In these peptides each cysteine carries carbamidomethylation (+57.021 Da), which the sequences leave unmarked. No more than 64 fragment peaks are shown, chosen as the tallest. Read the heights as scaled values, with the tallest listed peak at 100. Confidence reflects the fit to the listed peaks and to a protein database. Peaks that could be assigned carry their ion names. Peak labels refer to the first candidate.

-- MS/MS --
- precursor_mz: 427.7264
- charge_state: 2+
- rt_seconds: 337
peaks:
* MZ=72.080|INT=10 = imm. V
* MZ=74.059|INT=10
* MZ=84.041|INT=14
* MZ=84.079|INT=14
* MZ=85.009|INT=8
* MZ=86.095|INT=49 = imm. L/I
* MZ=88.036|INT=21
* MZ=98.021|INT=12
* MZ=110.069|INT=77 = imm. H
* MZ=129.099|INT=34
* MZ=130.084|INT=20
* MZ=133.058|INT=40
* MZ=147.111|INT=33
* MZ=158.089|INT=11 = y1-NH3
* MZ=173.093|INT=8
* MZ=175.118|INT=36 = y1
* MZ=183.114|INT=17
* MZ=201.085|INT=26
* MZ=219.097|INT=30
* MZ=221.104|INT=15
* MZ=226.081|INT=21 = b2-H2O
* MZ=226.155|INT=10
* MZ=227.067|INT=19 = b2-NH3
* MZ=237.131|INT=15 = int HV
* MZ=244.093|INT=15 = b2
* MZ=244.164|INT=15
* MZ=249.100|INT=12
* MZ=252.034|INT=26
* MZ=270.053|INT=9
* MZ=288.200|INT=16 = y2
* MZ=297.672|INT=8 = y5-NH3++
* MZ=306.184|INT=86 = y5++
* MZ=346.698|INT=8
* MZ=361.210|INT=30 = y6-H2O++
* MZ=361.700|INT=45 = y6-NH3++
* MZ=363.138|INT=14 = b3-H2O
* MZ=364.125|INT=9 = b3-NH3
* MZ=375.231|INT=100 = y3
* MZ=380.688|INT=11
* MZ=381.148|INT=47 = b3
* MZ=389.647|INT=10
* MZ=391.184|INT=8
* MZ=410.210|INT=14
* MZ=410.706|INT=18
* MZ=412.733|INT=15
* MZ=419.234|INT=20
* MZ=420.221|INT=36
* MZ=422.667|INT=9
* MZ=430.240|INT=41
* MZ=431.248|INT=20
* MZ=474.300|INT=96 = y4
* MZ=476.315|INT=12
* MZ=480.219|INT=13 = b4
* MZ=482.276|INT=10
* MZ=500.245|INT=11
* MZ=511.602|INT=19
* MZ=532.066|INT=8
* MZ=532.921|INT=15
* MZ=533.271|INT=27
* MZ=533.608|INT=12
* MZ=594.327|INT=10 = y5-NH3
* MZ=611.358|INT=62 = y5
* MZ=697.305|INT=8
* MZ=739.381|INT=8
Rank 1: DQHVSLR, 0.98
Theoretical neutral mass: 853.4406 Da
Matched intensity: 53%
Cleavages seen: 5 of 6
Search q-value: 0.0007
Neutral mass: 853.438 Da
Order taken from the database: D1-Q2

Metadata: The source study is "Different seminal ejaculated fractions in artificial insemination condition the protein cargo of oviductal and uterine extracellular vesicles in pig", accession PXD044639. The sample under study is from Sus scrofa domesticus. Recorded for this sample: strain: Large White x Landrace crossbred sows; time: day 6 after onset of estrus or insemination; method: Agilent 6550 Q-TOF, reversed-phase C18, positive ESI, auto MS/MS. Peptides were produced with trypsin as the protease. Spectra were acquired by CID fragmentation.